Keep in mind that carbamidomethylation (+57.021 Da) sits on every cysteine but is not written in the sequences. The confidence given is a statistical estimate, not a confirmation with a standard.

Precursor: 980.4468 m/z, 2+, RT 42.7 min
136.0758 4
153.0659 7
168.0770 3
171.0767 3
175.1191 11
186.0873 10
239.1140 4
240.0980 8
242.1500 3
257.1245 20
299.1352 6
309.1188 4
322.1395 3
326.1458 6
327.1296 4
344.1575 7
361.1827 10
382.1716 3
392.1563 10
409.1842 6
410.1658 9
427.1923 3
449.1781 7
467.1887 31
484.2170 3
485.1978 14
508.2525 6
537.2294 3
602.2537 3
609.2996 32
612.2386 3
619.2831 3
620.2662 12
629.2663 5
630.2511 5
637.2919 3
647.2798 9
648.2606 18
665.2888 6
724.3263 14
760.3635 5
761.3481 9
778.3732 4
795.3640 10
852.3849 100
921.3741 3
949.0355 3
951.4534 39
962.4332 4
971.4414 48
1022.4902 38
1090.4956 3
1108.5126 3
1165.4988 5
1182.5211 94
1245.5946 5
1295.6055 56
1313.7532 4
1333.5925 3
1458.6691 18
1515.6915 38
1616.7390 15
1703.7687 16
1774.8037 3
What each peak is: 136.0758 imm. Y | 168.0770 b2-H2O | 175.1191 y1 | 186.0873 b2 | 239.1140 b3-H2O | 240.0980 b3-NH3 | 257.1245 b3 | 322.1395 TGY internal | 326.1458 b4-H2O | 327.1296 b4-NH3 | 344.1575 b4 | 361.1827 y3 | 427.1923 b5-H2O | 484.2170 b6-H2O | 485.1978 b6-NH3 | 508.2525 y4 | 609.2996 y5 | 637.2919 a7 | 647.2798 b7-H2O | 648.2606 b7-NH3 | 665.2888 b7 | 724.3263 y6 | 760.3635 b8-H2O | 761.3481 b8-NH3 | 778.3732 b8 | 795.3640 y7 | 852.3849 y8 | 921.3741 b9-NH3 | 951.4534 y9 | 971.4414 p-H2O++ | 1022.4902 y10 | 1090.4956 b11-H2O | 1108.5126 b11 | 1165.4988 y11-NH3 | 1182.5211 y11 | 1295.6055 y12 | 1333.5925 b14-H2O | 1458.6691 y13 | 1515.6915 y14 | 1616.7390 y15 | 1703.7687 y16 | 1774.8037 y17
Candidate: QGASTGYICAVGADTFGER
Probability correct: 0.99
Mods: only the fixed ones | Precursor error: -0.1 ppm | Intensity explained: 84% | Protein match: 2-Keto-3-deoxygluconate kinase (kdgK, Q0K1X2) | Protein positions: 43-61 | Protein's organism: Cupriavidus necator | Order not fixed by the main ion series: Q1-G2, G17-E18

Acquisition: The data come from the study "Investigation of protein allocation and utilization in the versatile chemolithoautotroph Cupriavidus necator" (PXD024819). The sample under study is from Cupriavidus necator H16. The peptides come from proteins digested with trypsin. Spectra were acquired by HCD fragmentation; the instrument was Q Exactive HF.